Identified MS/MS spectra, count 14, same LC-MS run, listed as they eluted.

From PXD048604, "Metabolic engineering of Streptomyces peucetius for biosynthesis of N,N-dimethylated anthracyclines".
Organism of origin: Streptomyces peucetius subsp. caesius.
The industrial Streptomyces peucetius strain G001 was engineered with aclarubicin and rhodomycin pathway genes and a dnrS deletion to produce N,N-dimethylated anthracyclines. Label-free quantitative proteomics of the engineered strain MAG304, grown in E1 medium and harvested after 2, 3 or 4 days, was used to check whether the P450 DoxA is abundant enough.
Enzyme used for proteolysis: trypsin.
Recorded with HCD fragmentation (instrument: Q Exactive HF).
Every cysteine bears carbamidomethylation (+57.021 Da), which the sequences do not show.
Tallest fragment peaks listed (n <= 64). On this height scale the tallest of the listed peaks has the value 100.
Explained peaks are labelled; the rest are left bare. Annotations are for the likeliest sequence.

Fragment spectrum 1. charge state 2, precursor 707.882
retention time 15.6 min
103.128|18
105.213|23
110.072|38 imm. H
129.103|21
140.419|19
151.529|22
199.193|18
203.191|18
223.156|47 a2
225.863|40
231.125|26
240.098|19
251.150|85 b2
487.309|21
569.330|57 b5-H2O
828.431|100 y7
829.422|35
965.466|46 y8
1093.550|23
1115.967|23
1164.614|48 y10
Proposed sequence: HLAKHPEAVQER
Assignment confidence: 90%
Lower-ranked matches: none close

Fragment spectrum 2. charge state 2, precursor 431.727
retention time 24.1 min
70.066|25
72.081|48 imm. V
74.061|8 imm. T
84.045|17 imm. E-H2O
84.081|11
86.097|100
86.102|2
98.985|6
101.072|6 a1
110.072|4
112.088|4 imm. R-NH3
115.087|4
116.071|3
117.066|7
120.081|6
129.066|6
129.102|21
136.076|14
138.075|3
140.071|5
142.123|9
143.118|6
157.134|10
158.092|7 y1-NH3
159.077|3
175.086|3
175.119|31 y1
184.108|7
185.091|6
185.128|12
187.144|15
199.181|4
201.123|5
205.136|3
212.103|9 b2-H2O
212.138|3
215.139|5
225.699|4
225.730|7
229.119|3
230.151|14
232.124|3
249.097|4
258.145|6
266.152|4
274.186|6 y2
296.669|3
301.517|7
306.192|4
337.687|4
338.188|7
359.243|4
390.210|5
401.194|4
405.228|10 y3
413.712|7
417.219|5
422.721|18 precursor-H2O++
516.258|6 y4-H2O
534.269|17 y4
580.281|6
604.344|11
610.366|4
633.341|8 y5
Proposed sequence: QTVEMVR
Assignment confidence: 99%
Lower-ranked matches: none close

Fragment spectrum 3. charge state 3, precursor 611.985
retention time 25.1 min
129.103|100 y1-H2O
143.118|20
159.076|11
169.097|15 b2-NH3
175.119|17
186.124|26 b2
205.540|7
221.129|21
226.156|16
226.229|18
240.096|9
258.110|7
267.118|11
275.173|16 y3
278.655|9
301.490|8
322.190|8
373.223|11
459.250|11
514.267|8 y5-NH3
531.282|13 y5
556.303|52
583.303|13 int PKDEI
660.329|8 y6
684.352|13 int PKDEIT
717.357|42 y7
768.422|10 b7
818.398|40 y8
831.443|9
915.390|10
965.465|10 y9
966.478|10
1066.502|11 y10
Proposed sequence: GKPKDEITFTGEQQGAK
Assignment confidence: 99%
Lower-ranked matches: none close

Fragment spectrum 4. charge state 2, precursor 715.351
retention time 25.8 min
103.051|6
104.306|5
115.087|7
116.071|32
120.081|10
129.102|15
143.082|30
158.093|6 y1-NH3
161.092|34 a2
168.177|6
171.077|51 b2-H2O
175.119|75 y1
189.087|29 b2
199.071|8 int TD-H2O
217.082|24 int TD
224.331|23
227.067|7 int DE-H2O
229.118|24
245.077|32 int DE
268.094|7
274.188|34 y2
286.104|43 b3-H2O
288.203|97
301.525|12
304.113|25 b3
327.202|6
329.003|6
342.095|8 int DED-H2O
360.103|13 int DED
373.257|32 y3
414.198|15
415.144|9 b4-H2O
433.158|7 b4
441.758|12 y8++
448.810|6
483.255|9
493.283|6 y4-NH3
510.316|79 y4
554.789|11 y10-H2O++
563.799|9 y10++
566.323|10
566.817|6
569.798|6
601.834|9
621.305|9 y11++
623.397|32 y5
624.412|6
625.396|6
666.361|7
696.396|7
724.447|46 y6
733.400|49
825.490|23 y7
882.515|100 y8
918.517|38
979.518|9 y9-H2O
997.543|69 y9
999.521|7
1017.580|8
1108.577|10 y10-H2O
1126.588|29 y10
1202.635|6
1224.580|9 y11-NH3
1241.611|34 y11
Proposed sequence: STDEDGTTIHVVR
Assignment confidence: 99%
Lower-ranked matches: none close

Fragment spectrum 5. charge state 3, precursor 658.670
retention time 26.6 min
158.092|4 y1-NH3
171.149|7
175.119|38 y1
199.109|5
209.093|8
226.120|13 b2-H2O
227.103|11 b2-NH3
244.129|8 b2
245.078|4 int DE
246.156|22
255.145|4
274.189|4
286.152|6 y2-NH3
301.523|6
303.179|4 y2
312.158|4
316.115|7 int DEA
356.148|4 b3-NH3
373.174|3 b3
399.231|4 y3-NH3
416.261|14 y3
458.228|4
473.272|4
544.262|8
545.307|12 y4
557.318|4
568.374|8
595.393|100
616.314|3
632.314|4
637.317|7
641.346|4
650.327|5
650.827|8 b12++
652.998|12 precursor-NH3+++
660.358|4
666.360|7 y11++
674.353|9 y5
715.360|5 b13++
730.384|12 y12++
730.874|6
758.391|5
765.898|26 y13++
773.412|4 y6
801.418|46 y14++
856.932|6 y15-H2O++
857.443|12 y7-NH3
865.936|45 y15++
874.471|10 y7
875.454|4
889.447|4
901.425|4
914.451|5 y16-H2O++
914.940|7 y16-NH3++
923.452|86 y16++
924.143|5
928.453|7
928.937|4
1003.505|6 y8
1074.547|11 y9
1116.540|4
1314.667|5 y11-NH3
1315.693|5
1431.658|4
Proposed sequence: KDEAAQTRAETVEELQR
Assignment confidence: 99%
Lower-ranked matches: none close

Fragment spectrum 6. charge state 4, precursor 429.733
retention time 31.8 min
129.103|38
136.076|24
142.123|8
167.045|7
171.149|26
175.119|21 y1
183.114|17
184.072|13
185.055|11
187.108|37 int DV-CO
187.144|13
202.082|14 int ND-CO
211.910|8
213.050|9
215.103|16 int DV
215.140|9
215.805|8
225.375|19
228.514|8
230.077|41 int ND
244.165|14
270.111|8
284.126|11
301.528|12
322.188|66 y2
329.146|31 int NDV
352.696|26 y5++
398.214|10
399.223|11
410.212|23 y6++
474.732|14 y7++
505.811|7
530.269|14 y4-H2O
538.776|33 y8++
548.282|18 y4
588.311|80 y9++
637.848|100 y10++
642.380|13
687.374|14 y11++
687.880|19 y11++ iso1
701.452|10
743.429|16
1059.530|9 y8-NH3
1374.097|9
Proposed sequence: LNDVVVKEDRPEFR
Assignment confidence: 99%
Lower-ranked matches: none close

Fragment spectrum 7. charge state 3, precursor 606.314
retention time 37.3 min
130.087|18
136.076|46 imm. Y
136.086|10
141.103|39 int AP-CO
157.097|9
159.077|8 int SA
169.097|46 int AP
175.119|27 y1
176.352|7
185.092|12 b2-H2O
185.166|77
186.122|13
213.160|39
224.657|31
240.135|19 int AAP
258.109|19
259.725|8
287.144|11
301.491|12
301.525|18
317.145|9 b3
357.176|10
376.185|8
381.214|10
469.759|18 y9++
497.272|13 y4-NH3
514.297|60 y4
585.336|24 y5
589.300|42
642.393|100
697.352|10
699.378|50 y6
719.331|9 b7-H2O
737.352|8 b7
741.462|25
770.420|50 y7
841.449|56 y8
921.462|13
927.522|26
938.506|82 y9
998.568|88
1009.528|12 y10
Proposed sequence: TTNVSAYAAPAANAPLER
Assignment confidence: 99%
Lower-ranked matches: none close
Likely interfering peptide: IVAGEVPATVVR [z=2] - b2 213.16, y6 642.39, y7 741.46, y9 927.52, y10 998.57

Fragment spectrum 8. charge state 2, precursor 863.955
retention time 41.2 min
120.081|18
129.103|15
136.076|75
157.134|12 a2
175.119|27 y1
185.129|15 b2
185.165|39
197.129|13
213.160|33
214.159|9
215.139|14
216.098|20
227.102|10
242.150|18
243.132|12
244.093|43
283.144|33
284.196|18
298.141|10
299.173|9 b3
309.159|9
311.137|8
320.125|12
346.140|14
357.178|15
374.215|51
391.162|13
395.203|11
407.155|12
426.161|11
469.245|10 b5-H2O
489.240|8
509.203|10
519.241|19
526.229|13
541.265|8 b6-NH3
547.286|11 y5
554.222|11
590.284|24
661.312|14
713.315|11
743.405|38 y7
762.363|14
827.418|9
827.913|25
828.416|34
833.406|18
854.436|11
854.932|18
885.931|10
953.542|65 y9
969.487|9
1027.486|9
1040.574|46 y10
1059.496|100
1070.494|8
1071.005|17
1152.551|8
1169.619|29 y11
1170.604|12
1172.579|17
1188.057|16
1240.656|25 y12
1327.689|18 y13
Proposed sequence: ALNTSAESPLPVGEVSR
Assignment confidence: 99%
Lower-ranked matches: none close

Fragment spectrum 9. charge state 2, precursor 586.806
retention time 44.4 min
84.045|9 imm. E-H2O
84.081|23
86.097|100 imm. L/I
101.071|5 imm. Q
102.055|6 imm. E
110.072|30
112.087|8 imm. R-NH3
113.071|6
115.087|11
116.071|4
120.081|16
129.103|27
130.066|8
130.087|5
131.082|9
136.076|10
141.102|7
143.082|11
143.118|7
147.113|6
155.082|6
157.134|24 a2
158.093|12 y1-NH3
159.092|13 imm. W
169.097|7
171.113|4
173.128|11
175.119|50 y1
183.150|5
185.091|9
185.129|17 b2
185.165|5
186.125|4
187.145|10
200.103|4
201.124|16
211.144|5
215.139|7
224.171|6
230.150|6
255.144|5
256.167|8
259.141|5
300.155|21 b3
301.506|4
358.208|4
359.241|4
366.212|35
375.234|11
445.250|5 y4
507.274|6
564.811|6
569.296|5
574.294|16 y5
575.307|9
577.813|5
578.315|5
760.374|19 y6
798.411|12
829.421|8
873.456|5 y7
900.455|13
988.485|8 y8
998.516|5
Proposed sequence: LADLWEQAAR
Assignment confidence: 99%
Lower-ranked matches: none close

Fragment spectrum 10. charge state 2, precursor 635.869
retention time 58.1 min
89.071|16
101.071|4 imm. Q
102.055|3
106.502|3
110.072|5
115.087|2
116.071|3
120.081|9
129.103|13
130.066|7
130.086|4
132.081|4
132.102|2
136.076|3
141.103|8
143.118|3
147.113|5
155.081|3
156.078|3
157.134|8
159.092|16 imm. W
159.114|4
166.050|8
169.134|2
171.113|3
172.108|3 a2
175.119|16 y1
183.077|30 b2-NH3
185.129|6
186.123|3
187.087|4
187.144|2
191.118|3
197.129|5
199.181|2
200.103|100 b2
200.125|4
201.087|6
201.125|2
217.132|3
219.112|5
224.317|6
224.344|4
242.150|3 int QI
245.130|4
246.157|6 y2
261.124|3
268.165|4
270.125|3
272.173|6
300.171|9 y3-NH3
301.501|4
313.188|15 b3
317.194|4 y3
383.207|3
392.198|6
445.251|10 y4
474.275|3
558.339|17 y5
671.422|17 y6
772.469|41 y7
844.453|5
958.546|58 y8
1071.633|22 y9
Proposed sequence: AQIWTLIQAAR
Assignment confidence: 99%
Lower-ranked matches: none close

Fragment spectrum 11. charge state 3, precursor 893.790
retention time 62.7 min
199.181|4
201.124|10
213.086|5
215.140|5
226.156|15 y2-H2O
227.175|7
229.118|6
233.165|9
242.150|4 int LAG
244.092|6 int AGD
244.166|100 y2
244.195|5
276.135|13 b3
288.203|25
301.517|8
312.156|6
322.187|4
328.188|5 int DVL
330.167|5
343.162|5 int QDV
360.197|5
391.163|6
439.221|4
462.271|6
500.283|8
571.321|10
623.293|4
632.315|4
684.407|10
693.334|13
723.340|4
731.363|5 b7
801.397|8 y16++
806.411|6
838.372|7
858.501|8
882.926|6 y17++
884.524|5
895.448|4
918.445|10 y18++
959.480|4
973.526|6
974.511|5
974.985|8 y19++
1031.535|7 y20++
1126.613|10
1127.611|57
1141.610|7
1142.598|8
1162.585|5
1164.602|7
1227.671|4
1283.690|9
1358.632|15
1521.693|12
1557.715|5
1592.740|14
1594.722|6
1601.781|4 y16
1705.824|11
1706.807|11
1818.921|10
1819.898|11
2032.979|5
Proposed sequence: AGFQDVLLAYPSADRAGFAELAGDPK
Assignment confidence: 90%
Lower-ranked matches: none close

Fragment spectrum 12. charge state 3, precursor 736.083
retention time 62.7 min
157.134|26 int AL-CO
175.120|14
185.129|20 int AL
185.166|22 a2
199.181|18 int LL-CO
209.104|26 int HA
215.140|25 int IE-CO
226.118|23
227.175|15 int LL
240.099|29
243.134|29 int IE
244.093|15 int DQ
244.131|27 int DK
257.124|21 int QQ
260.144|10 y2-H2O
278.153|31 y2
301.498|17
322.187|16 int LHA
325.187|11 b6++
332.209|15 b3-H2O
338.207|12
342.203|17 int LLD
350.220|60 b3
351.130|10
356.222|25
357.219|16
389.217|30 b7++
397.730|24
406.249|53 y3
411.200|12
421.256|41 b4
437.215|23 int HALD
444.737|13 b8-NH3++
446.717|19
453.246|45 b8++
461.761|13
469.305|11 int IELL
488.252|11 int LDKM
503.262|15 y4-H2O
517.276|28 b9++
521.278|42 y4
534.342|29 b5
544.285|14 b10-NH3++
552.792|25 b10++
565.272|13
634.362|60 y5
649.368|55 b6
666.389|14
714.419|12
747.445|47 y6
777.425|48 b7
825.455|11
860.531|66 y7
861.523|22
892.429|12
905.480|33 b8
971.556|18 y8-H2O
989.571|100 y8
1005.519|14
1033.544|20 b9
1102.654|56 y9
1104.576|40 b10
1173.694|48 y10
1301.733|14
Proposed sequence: VLHALDQQQAIELLLDKMK
Assignment confidence: 99%
Lower-ranked matches: none close

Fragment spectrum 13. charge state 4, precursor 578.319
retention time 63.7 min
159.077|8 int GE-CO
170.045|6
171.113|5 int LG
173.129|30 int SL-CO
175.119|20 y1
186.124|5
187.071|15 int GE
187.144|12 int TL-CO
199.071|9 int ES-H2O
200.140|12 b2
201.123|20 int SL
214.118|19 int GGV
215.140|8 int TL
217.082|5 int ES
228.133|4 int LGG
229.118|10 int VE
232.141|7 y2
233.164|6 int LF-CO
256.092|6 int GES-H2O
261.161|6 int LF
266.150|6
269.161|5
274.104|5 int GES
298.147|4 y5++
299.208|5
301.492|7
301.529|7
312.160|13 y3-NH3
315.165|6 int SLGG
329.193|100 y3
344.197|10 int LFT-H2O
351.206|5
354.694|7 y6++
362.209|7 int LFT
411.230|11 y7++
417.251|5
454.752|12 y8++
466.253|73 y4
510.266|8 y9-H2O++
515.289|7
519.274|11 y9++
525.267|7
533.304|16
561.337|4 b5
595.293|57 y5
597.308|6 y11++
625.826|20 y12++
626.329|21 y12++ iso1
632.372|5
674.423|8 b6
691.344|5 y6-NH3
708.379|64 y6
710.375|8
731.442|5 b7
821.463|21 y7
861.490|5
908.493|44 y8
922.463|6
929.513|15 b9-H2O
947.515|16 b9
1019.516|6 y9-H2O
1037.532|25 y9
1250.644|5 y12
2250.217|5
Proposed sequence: AKLFTLGESLGGVESLIEHPGR
Assignment confidence: 99%
Lower-ranked matches: none close

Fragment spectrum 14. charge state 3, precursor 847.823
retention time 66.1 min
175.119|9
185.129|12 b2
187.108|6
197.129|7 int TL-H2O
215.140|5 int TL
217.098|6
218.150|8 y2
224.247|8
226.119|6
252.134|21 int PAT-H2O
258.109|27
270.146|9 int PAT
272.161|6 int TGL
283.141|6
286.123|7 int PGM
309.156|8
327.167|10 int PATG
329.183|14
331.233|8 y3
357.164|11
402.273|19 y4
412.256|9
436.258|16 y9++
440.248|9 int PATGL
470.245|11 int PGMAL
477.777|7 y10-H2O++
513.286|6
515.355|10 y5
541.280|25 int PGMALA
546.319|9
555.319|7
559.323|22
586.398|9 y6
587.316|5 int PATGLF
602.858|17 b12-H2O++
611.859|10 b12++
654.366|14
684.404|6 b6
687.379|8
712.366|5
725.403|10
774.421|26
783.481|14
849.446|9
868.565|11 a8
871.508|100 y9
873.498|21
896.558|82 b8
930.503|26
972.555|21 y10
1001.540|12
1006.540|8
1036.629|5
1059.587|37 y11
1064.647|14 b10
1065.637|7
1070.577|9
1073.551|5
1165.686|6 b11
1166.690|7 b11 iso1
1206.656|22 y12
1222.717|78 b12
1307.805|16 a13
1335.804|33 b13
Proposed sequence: ALETLRVLPATGLFSTPGMALALAK
Assignment confidence: 99%
Lower-ranked matches: none close